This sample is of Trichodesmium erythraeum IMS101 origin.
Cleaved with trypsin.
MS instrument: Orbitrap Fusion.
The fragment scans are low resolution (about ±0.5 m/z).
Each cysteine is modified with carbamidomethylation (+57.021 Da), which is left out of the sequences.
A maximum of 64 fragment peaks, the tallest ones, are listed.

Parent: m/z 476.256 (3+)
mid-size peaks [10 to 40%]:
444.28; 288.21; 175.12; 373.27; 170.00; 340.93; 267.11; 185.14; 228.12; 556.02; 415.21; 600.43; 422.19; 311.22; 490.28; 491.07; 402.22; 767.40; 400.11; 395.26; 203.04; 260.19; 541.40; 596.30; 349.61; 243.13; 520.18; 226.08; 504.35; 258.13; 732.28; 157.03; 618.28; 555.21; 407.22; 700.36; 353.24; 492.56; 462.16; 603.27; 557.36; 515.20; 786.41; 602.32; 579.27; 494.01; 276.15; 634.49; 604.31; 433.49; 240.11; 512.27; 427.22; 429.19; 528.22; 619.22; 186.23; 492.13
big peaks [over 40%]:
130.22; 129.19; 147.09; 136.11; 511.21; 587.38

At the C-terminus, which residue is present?
It is lysine (K).

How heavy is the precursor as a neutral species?
Result 1425.746 Da; calc: (m/z − 1.00728) × 3.

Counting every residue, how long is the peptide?
13 residues long.

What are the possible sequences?
[-17.0265]-QKAEAIANQTLEK
ID confidence: 99%

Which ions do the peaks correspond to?
- 129.19: y1-H2O
- 147.09: y1
- 240.11: b2
- 258.13: y2-H2O
- 276.15: y2
- 311.22: b3
- 402.22: y7²⁺
- 422.19: b4-H2O
- 490.28: y4
- 511.21: b5
- 512.27: b5 iso1
- 618.28: y5
- 732.28: y6

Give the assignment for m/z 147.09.
The identity of the m/z 147.09 peak is y1: the last residue (K), charge 1+.

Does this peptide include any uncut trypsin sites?
Number missed: 1, directly after K2.

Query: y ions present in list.
y1, y2, y4, y5, y6 and y7.

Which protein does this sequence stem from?
Tryptophan--tRNA ligase (trpS, Q10VR7), residues 312 to 324.